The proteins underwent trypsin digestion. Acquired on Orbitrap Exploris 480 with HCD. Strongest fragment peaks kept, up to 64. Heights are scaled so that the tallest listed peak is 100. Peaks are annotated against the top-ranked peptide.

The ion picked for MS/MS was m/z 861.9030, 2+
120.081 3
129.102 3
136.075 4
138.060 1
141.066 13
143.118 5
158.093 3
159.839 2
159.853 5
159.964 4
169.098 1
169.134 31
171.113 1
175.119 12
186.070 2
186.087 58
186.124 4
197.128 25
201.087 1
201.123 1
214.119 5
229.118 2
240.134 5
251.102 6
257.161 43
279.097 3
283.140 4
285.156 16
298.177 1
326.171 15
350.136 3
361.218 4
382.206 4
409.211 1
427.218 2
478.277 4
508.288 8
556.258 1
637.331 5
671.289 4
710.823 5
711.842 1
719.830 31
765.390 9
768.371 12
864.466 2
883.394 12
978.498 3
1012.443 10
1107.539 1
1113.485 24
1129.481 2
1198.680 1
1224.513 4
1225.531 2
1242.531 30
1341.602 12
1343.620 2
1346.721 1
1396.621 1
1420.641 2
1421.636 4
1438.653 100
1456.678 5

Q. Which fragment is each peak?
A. 175.119 y1 +R, 361.218 y3 +SV, 508.288 y4 +F, 637.331 y5 +E, 768.371 y6 +M, 883.394 y7 +D, 1012.443 y8 +E, 1113.485 y9 +T, 1242.531 y10 +E, 1341.602 y11 +V, 1438.653 y12 +P, 719.830 y12^2+, 186.087 b3 +GGA, 285.156 b4 +V, 382.206 b5 +P, 257.161 y2-NH3, 1224.513 y10-H2O, 1420.641 y12-H2O, 1421.636 y12-NH3, 710.823 y12-H2O^2+, 158.093 a3, 143.118 int(AV-CO), 169.134 int(VP-CO), 171.113 int(AV), 197.128 int(VP), 201.123 int(VE-CO), 229.118 int(VE), 326.171 int(PVE), 427.218 int(PVET), 556.258 int(PVETE), 671.289 int(PVETED), 120.081 imm. F

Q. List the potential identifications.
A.
1. GGAVPVETEDMEFSVR (99%)